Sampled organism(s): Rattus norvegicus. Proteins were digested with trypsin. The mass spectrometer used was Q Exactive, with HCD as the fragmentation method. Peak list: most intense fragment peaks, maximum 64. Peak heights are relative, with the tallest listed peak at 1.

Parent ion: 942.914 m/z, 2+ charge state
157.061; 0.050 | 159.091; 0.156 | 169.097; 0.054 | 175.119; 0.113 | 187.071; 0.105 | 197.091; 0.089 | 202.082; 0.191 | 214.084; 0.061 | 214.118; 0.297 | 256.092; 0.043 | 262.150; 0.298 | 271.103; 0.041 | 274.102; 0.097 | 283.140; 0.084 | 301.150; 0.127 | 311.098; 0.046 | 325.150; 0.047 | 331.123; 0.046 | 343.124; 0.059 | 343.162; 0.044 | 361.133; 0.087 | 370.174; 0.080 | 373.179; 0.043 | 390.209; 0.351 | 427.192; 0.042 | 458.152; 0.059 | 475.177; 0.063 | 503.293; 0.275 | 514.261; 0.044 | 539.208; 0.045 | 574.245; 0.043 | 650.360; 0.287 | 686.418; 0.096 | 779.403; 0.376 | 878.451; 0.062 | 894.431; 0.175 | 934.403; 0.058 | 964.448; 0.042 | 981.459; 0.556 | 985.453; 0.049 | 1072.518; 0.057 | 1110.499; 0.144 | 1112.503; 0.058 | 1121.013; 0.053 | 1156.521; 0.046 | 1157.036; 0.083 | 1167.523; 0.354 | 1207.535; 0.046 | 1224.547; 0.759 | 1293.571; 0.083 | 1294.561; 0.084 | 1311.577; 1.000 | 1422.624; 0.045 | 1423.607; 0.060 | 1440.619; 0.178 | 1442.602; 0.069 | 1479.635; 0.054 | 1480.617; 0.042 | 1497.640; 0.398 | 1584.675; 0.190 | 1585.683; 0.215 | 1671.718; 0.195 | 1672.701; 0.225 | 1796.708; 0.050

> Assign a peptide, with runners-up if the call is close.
{"VNSSGESGGESDEFLQSR": "99%"}

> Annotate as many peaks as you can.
{"y1": 175.119, "y2": 262.150, "y3": 390.209, "y4": 503.293, "y5": 650.360, "y6": 779.403, "y7": 894.431, "y8": 981.459, "y9": 1110.499, "y10": 1167.523, "y11": 1224.547, "y12": 1311.577, "y13": 1440.619, "y14": 1497.640, "y15": 1584.675, "y16": 1671.718, "b2": 214.118, "b3": 301.150, "b6": 574.245, "y3-NH3": 373.179, "y12-H2O": 1293.571, "y12-NH3": 1294.561, "y14-H2O": 1479.635, "y14-NH3": 1480.617, "b2-NH3": 197.091, "b3-H2O": 283.140, "b4-H2O": 370.174, "b5-H2O": 427.192, "prec-NH3(2+)": 934.403, "internal GE": 187.071, "internal NS": 202.082, "internal SGE-H2O": 256.092, "internal SGE": 274.102, "internal GESG": 331.123, "internal SSGE": 361.133, "y15 13C": 1585.683}

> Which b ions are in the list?
b2, b3 and b6.

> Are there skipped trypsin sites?
No missed sites.

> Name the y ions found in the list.
y1, y2, y3, y4, y5, y6, y7, y8, y9, y10, y11, y12, y13, y14, y15 and y16.

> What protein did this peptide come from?
Eukaryotic translation initiation factor 5B (Eif5b, B2GUV7), residues 181 to 198 (shared; other genes: 1).